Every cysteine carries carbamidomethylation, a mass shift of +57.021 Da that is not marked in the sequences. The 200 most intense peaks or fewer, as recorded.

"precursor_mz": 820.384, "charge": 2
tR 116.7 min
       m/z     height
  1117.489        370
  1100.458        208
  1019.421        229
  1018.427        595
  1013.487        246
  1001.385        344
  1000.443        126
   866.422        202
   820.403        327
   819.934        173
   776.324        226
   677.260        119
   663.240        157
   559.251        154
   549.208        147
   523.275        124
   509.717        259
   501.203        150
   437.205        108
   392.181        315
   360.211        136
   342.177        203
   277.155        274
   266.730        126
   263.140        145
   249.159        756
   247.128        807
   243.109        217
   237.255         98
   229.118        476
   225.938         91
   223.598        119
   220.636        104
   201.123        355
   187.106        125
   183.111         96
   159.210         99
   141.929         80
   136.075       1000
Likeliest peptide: VSCSDNLNQVYIDI
Conf.: confident
Mods: only the fixed ones
Monoisotopic mass: 1638.7559 Da
Explained intensity: 66%
Cleavages seen: 7 of 13
Source protein: Inositol polyphosphate 5-phosphatase K (INPP5K, Q9BT40)
Protein positions: 387-400
Organism: Homo sapiens
Observed mass: 1638.753 Da
Termini: one end was not made by the enzyme
What each peak is: Imm-Y at 136.075, b2 at 187.106, y2-H2O at 229.118, int NQ at 243.109, y2 at 247.128, int YI-CO at 249.159, int VY at 263.140, int YI at 277.155, int NLN at 342.177, y3 at 360.211, int YID at 392.181, y4 at 523.275, b6 at 663.240, b7 at 776.324, b9-NH3 at 1001.385, b9 at 1018.427, b10-NH3 at 1100.458, b10 at 1117.489

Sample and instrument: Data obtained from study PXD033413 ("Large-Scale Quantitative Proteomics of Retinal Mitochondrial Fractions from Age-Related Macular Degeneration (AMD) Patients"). organism=Homo sapiens. Conditions of this sample: material: retinal pigment epithelium, organelle-enriched fraction; clinical group: early AMD (Minnesota Grading System stage 2). Digestion of the proteins employed trypsin. Note that the instrument was Orbitrap Fusion Lumos.